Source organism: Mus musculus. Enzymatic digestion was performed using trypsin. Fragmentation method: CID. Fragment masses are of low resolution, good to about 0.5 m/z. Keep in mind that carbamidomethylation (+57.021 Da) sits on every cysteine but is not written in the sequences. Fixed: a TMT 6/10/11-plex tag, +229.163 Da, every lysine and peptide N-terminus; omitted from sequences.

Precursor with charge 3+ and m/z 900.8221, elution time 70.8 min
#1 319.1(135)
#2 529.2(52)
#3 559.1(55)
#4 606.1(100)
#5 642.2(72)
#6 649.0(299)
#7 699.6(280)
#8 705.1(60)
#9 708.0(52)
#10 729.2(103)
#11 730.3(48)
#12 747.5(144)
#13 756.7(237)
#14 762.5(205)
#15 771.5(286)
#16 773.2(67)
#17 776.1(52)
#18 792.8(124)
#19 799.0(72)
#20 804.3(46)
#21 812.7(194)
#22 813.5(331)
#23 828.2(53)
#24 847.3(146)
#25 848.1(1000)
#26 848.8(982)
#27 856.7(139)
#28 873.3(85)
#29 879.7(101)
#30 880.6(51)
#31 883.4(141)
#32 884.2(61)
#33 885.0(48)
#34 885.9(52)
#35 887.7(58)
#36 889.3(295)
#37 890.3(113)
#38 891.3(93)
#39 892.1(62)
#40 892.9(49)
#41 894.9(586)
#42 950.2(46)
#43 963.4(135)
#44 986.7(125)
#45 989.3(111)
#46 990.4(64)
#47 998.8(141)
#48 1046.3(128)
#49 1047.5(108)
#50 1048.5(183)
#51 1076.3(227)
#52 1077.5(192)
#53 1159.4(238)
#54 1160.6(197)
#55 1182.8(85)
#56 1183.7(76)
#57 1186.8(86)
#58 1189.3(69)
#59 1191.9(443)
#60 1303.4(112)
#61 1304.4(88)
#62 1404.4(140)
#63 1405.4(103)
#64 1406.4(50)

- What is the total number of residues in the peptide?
  Peptide length = 24 residues.

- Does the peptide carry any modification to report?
  None.

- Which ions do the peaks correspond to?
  {"y3": 319.1, "b3": 529.2, "y6": 606.1, "b4": 642.2, "b10(2+)": 649.0, "b11(2+)": 699.6, "y7": 705.1, "b5": 729.2, "b5 13C": 730.3, "b12-H2O(2+)": 747.5, "b12(2+)": 756.7, "y15(2+)": 771.5, "y8": 776.1, "b13(2+)": 813.5, "y16(2+)": 828.2, "b14-H2O(2+)": 847.3, "b14(2+)": 856.7, "b7": 883.4, "b7 13C": 884.2, "prec-H2O(3+)": 894.9, "b16(2+)": 963.4, "y19(2+)": 986.7, "y10": 989.3, "y10 13C": 990.4, "b17(2+)": 998.8, "b8": 1046.3, "b18(2+)": 1048.5, "y11": 1076.3, "b9": 1159.4, "b9 13C": 1160.6, "y23(2+)": 1186.8, "y12": 1189.3, "b21(2+)": 1191.9, "y13": 1303.4, "y13 13C": 1304.4, "y14": 1404.4, "y14 13C": 1405.4}

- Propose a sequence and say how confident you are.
  VTVISPGYIHTNLSVNAVTADGSR [high, 99%]

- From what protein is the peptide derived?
  Dehydrogenase/reductase SDR family member 7B (Dhrs7b, Q99J47), residues 230 to 253.

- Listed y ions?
  y3, y6, y7, y8, y10, y11, y12, y13, y14, y15, y16, y19 and y23.

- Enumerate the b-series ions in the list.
  b3, b4, b5, b7, b8, b9, b10, b11, b12, b13, b14, b16, b17, b18 and b21.

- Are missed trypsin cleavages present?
  None.